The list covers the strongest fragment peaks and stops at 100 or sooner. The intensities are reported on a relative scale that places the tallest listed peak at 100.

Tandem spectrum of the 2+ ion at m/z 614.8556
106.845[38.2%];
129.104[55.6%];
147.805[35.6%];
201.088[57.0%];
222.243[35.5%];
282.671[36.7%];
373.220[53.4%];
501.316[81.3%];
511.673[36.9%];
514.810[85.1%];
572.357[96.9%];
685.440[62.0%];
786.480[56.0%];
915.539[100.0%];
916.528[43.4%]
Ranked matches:
* AELETLAKPTR	very strong
Precursor error: +11.7 ppm
Cleavages seen: 7 of 10
Precursor neutral mass: 1227.697 Da
Cleavage: one end was not made by the enzyme
Order taken from the database: A1-E2, P9-R11
Fragment assignments:
* 373.220 = y3
* 501.316 = y4
* 572.357 = y5
* 685.440 = y6
* 786.480 = y7
* 915.539 = y8
* 514.810 = y9(2+)
* 201.088 = b2

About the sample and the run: Sample conditions: material: cells; genotype: wild type; treatment: electron donor: methanol; dose: 20 mM; medium: sulfate basal medium with cobalt and vitamin B12; time: mid-exponential phase. Protein cleavage by trypsin. The instrument in this experiment was Orbitrap Exploris 480; ions were fragmented by HCD.